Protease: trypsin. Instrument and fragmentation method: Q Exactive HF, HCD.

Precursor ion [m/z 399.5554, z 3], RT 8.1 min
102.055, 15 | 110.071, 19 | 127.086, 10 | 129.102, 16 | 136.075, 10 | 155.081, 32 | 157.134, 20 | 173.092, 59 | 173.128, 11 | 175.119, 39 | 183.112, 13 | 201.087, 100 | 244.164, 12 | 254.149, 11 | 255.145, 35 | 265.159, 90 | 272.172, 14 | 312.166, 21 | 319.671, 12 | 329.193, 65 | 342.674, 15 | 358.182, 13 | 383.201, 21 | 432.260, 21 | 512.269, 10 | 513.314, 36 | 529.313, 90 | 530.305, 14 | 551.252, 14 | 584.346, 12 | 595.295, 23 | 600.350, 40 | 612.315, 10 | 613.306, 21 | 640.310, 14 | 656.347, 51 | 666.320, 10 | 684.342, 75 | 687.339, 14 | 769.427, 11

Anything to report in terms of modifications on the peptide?
None.

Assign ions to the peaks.
* 175.119 = y1
* 272.172 = y2
* 329.193 = y3
* 513.314 = y5
* 584.346 = y6
* 358.182 = b4
* 613.306 = b7
* 684.342 = b8
* 342.674 = b8++
* 255.145 = y2-NH3
* 312.166 = y3-NH3
* 383.201 = y4-NH3
* 595.295 = b7-H2O
* 656.347 = a8

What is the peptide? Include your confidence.
  GGSRPGTAIAGPR (prob. 99%)

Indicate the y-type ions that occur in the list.
y1, y2, y3, y5 and y6.

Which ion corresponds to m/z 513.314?
The ion y5 accounts for m/z 513.314: the last 5 residues (IAGPR), charge 1+.

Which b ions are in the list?
b4, b7 and b8.

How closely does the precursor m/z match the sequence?
From the calculated m/z, 399.5547, an error of +1.8 ppm follows.